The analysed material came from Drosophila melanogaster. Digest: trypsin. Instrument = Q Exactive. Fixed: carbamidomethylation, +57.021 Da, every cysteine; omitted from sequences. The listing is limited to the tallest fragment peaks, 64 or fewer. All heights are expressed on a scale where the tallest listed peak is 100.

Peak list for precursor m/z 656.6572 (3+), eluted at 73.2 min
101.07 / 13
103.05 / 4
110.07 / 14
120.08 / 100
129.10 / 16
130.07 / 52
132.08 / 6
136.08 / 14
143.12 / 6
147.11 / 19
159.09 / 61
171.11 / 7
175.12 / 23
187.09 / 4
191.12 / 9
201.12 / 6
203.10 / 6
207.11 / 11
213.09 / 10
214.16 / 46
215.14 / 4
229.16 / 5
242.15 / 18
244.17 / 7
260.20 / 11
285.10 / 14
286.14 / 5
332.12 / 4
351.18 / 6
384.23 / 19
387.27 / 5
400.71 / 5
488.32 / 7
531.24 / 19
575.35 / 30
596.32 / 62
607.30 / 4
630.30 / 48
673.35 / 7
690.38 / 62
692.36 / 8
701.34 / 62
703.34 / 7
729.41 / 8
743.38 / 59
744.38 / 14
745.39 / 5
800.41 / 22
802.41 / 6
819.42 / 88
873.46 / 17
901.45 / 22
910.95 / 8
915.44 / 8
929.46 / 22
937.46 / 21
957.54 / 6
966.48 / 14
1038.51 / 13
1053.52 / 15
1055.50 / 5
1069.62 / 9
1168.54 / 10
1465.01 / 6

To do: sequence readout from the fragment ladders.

The precursor's neutral mass is 1966.950 Da, given m/z 656.6572 and charge 3+.

Series: y; read from: C-terminus; start: water plus a proton (19.018):
y1 175.12: +156.10 = R
y3 387.27: +212.15 = possibly L/I + V (order not shown)
y4 488.32: +101.05 = T
y5 575.35: +87.03 = S
y6 690.38: +115.03 = D
y7 819.42: +129.04 = E
y8 966.48: +147.06 = F
y9 1053.52: +87.04 = S
y10 1168.54: +115.02 = D
Interval from the last y ion to the full peptide (MH+): 799.42 = residues left unassigned

Reading from the N-terminal end, the b series starts at a proton (1.007):
b2 285.10: +284.09 = possibly H + M(+15.99) (order not shown)
b4 531.24: +246.14 = possibly F + V (order not shown)
b5 630.30: +99.06 = V
b6 701.34: +71.04 = A
b7 800.41: +99.07 = V
b8 915.44: +115.03 = D

So far the sequence reads <284.09><246.14>VAVDSFEDST<212.15>R, with masses in place of the unread parts.

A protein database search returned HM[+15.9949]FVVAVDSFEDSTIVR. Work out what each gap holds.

HM[+15.9949] accounts for the 284.09 gap (calc. 284.094).
FV accounts for the 246.14 gap (calc. 246.137).
IV accounts for the 212.15 gap (calc. 212.152).
Peptide mass: 1966.946 Da (calculated).

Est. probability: 0.99
Fragment assignments: 120.08 (imm. F); 819.42 (y7); 690.38 (y6); 701.34 (b6); 630.30 (b5); 575.35 (y5); 175.12 (y1); 800.41 (b7); 531.24 (b4); 1053.52 (y9); 110.07 (imm. H); 966.48 (y8); 285.10 (b2); 1168.54 (y10); 915.44 (b8); 488.32 (y4); 673.35 (y6-17); 171.11 (internal VA); 351.18 (b6^2); 143.12 (internal VA-28); 387.27 (y3); 286.14 (internal AVD); 400.71 (b7^2); 215.14 (internal TI)